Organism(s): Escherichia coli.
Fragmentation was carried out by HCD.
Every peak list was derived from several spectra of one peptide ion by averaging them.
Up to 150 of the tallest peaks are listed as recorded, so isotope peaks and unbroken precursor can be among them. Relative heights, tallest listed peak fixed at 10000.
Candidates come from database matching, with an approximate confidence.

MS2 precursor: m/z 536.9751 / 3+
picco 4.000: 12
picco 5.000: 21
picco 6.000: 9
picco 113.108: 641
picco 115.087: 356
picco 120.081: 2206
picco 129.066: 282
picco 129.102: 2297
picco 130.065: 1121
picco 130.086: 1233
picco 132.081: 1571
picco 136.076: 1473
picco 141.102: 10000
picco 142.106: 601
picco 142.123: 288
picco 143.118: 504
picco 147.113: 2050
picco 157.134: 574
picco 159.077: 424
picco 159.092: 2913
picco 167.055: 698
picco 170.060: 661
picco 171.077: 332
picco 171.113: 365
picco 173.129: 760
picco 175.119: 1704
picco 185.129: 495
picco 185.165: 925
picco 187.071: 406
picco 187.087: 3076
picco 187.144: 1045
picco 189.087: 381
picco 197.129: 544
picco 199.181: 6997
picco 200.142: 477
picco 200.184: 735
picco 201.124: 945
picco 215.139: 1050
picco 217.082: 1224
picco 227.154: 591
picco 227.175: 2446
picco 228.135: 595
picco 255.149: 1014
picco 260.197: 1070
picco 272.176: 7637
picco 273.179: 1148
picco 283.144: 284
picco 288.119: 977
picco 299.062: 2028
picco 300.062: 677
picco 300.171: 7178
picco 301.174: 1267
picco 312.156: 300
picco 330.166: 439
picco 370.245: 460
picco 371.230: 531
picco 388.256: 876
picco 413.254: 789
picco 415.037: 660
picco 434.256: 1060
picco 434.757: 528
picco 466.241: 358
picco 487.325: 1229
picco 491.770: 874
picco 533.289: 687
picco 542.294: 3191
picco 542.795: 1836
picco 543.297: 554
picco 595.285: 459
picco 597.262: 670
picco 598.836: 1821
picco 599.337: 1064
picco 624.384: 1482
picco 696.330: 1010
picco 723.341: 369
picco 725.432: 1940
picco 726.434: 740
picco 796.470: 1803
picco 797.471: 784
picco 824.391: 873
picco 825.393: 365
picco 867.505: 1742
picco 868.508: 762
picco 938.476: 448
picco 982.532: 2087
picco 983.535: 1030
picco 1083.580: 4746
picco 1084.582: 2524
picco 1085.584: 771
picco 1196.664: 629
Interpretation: LWLITDAATHVQLK
Certainty: 0.99
Modified residues: none; Formula: C75H121N19O20; Monoisotopic mass: 1607.9035 Da; Order taken from the database: L1-W2
Annotation: 129.102 [y1-18] | 130.086 [y1-17] | 147.113 [y1] | 159.077 [int. DA-28] | 159.092 [imm. W] | 187.071 [int. DA] | 187.144 [int. IT-28] | 189.087 [int. TD-28] | 197.129 [int. IT-18] | 199.181 [int. LI-28] | 200.142 [int. VQ-28] | 200.184 [int. LI-28 iso1] | 215.139 [int. IT] | 217.082 [int. TD] | 227.175 [int. LI] | 228.135 [int. VQ] | 260.197 [y2] | 272.176 [a2] | 273.179 [a2 iso1] | 288.119 [int. TDA] | 300.171 [b2] | 301.174 [b2 iso1] | 312.156 [int. ITD-18] | 330.166 [int. ITD] | 370.245 [y3-18] | 371.230 [y3-17] | 388.256 [y3] | 413.254 [b3] | 434.256 [y8^2] | 434.757 [y8^2 iso1] | 466.241 [int. THVQ] | 487.325 [y4] | 491.770 [y9^2] | 533.289 [y10-18^2] | 542.294 [y10^2] | 542.795 [y10^2 iso1] | 543.297 [y10^2 iso2] | 598.836 [y11^2] | 599.337 [y11^2 iso1] | 624.384 [y5] | 725.432 [y6] | 726.434 [y6 iso1] | 796.470 [y7] | 797.471 [y7 iso1] | 867.505 [y8] | 868.508 [y8 iso1] | 982.532 [y9] | 983.535 [y9 iso1] | 1083.580 [y10] | 1084.582 [y10 iso1] | 1085.584 [y10 iso2] | 1196.664 [y11]